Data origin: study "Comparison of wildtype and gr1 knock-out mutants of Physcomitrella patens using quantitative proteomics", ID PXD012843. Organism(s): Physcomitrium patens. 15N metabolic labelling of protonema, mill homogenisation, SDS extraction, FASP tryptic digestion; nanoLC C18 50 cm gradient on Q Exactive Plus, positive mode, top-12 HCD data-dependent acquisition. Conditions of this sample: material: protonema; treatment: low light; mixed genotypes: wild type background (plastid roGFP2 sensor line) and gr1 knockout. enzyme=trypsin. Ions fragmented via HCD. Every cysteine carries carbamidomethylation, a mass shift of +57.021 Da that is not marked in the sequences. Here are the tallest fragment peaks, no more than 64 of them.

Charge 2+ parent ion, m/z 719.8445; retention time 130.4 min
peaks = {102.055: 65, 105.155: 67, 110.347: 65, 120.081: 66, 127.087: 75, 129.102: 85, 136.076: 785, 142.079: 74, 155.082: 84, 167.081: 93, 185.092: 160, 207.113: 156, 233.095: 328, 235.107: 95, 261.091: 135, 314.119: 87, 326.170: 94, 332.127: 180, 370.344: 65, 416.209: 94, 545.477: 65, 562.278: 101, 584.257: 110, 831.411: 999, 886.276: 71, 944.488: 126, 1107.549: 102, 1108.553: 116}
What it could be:
#1 EMAYIPLDEETK [90%]
Modified residues: none
Calculated monoisotopic mass: 1437.6697 Da
Precursor mass error: +3.3 ppm
Explained intensity: 78%
Backbone bonds with an ion: 4 of 11
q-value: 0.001
Neutral mass: 1437.674 Da
Order not fixed by the main ion series: E1-M2, P6-K12
Ions assigned: 102.06 = a(1), 129.10 = y(1)-H2O, 136.08 = immonium Y, 207.11 = internal AY-CO, 233.10 = a(2), 235.11 = internal AY, 261.09 = b(2), 314.12 = b(3)-H2O, 326.17 = internal PLD, 332.13 = b(3), 416.21 = y(7)(2+), 584.26 = internal PLDEE, 831.41 = y(7), 944.49 = y(8), 1107.55 = y(9), 1108.55 = y(9) iso1